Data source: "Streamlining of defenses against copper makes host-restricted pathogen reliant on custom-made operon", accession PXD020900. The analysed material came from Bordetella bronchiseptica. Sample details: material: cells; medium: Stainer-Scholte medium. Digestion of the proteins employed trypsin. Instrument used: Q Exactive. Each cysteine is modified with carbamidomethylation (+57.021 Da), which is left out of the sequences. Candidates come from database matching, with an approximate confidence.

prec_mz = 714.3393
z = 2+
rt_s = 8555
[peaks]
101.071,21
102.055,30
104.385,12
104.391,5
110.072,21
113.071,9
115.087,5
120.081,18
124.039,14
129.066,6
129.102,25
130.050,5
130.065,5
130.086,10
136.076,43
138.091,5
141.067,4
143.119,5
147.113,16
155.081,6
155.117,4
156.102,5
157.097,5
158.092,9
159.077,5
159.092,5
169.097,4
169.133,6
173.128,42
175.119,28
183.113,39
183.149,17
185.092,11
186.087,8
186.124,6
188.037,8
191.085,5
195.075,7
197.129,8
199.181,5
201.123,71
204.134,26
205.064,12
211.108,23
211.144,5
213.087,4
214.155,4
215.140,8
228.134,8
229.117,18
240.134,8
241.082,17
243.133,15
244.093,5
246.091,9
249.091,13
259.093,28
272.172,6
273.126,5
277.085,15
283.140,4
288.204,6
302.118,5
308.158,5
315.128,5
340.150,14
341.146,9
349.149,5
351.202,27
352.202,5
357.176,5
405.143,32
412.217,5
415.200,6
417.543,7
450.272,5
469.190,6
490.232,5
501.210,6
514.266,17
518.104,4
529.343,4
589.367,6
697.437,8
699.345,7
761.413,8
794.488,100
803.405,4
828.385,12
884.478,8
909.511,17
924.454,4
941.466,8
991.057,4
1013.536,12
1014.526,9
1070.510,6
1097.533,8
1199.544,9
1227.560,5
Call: EVEEIENAYFGK [confident, 99%]
Monoisotopic mass: 1426.6616 Da | Precursor mass error: +1.7 ppm | Matched intensity: 34% | Bond coverage: 9 of 11 | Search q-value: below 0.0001 | Protein match: Cytochrome o ubiquinol oxidase, subunit I (cyoB_1, A0ABR4RB97) | Position in protein: 642-653 | Order not shown by the fragments: E1-V2, N7-A8
What each peak is: 147.113 [y1] | 204.134 [y2] | 351.202 [y3] | 514.266 [y4] | 699.345 [y6] | 828.385 [y7] | 941.466 [y8] | 1070.510 [y9] | 1199.544 [y10] | 229.117 [b2] | 129.102 [y1-H2O] | 130.086 [y1-NH3] | 186.124 [y2-H2O] | 924.454 [y8-NH3] | 211.108 [b2-H2O] | 340.150 [b3-H2O] | 469.190 [b4-H2O] | 102.055 [a1] | 201.123 [a2] | 315.128 [internal ENA] | 349.149 [internal NAY] | 357.176 [internal IEN] | 120.081 [Imm-F] | 136.076 [Imm-Y]
Likely co-fragmented peptide: M(ox)EQIDPPALAVAR/2 at m/z 713.87, with 175.119 [y1] | 277.085 [b2] | 405.143 [b3] | 529.343 [y5] | 697.437 [y7] | 794.488 [y8] | 909.511 [y9]